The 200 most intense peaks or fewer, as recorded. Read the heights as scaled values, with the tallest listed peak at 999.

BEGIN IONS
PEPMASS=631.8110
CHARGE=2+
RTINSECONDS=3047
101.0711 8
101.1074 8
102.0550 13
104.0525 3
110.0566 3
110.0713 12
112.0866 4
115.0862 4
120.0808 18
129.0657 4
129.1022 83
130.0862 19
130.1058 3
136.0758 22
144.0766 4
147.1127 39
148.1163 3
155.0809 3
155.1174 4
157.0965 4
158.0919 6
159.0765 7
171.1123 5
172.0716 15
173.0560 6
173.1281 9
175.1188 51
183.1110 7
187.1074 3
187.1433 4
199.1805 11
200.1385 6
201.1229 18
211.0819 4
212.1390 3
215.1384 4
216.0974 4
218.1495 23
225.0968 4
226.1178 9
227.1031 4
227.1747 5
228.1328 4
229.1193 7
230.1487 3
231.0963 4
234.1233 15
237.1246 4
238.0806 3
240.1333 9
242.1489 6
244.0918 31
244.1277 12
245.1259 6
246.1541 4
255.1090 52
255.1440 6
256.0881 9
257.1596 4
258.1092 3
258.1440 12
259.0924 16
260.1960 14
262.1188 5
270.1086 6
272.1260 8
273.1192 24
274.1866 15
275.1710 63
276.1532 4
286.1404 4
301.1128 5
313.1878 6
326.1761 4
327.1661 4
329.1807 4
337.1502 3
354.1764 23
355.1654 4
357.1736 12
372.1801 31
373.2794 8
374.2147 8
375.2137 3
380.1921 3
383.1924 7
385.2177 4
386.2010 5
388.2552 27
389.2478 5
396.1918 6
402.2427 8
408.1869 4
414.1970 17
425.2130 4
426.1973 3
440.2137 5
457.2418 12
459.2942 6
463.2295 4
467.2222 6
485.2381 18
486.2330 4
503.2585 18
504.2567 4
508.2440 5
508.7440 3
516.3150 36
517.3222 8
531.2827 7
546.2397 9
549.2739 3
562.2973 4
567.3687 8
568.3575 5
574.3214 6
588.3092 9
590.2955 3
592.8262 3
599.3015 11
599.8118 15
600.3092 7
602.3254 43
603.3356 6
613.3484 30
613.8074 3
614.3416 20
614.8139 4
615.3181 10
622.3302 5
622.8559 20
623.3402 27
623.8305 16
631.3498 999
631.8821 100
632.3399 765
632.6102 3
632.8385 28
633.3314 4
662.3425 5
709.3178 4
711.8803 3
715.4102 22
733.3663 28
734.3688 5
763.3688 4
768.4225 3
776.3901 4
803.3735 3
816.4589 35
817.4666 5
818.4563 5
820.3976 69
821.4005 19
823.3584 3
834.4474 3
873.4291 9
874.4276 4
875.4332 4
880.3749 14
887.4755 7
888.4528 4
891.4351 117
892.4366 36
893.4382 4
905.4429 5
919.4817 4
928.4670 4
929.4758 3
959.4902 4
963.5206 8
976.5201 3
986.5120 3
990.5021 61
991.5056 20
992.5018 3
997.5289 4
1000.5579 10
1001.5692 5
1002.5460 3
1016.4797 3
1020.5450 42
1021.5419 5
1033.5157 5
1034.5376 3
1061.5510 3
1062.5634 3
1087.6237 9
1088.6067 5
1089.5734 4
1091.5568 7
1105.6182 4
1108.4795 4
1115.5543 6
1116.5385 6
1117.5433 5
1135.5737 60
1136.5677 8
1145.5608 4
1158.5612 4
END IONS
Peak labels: 175.1188 y1+ +R, 246.1541 y2+ +A, 374.2147 y3+ +Q, 503.2585 y4+ +E, 602.3254 y5+ +V, 733.3663 y6+ +M, 820.3976 y7+ +S, 891.4351 y8+ +A, 990.5021 y9+ +V, 1091.5568 y10+ +T, 172.0716 b2+ +NG, 273.1192 b3+ +T, 158.0919 y1-NH3+, 486.2330 y4-NH3+, 803.3735 y7-NH3+, 873.4291 y8-H2O+, 255.1090 b3-H2O+, 354.1764 b4-H2O+, 425.2130 b5-H2O+, 426.1973 b5-NH3+, 144.0766 a2+, 245.1259 a3+, 240.1333 internal GTV-H2O, 258.1440 internal GTV, 329.1807 internal GTVA, 357.1736 internal VEQ, 101.0711 Q immonium, 102.0550 E immonium, 104.0525 M immonium, 112.0866 R-NH3 immonium, 734.3688 y6+ iso1, 821.4005 y7+ iso1, 874.4276 y8-H2O+ iso1, 875.4332 y8-H2O+ iso2, 892.4366 y8+ iso1, 893.4382 y8+ iso2, 991.5056 y9+ iso1, 992.5018 y9+ iso2
Possible sequences:
1) NGTVASMVEQAR | 99%
Mods: none
Formula: C50H87N17O19S
Theoretical neutral mass: 1261.6085 Da
Error: -0.8 ppm
Bonds covered: 10 of 11
Observed mass: 1261.607 Da
Likely interfering peptide: KDGFTLAQEVR (2+, m/z 632.34): 244.1277 b2+, 274.1866 y2+, 715.4102 y6+, 816.4589 y7+, 963.5206 y8+, 1020.5450 y9+, 1135.5737 y10+

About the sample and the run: Pellets and lyophilized supernatants were lysed in SDS/TEAB, reduced with DTT, alkylated with IAA and trypsin-digested on S-Trap columns. 1D nanoLC-MS/MS ran on a 75 cm C18 column with a 140 min gradient on an Orbitrap Exploris 480, top-15 DDA. The proteins underwent trypsin digestion. The mass spectrometer used was Orbitrap Exploris 480, with HCD as the fragmentation method.